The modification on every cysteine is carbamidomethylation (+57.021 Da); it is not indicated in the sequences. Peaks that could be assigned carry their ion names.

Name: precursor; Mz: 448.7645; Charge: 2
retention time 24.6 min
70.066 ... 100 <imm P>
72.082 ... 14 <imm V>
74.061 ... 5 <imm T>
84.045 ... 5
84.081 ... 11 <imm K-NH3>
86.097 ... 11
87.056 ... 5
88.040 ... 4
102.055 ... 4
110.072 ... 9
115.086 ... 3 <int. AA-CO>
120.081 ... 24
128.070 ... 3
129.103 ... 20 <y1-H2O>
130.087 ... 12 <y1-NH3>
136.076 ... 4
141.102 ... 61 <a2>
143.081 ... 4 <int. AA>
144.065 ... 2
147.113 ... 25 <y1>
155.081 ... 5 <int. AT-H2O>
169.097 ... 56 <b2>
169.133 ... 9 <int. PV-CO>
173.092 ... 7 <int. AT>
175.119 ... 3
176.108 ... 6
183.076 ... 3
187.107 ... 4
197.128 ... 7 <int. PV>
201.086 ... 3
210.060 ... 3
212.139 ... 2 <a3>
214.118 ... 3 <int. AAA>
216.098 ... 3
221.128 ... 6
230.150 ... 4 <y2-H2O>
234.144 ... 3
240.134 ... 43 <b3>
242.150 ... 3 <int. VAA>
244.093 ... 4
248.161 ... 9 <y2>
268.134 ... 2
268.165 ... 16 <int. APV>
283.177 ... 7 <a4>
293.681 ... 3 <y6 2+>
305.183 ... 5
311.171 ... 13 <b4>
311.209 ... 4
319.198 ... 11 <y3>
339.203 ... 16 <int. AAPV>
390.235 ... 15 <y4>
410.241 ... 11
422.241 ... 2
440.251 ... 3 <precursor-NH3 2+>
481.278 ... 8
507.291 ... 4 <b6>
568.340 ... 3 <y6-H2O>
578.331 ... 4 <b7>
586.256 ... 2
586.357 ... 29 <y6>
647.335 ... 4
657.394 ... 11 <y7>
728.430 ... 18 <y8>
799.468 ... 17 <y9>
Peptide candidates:
* PAAAPVAATK [firm, 99%]
Modified residues: none; Molecular formula: C40H69N11O12; Theoretical neutral mass: 895.5127 Da; Bond coverage: 8 of 9; Taxon: Caenorhabditis elegans; Observed mass: 895.514 Da; Order not fixed by the main ion series: P5-V6

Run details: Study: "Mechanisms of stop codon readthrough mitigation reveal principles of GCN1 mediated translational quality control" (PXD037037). Organisms in this study: Caenorhabditis elegans and Homo sapiens. Enzymatic digestion was performed using trypsin. Tandem mass spectra were obtained on Q Exactive HF by means of HCD fragmentation.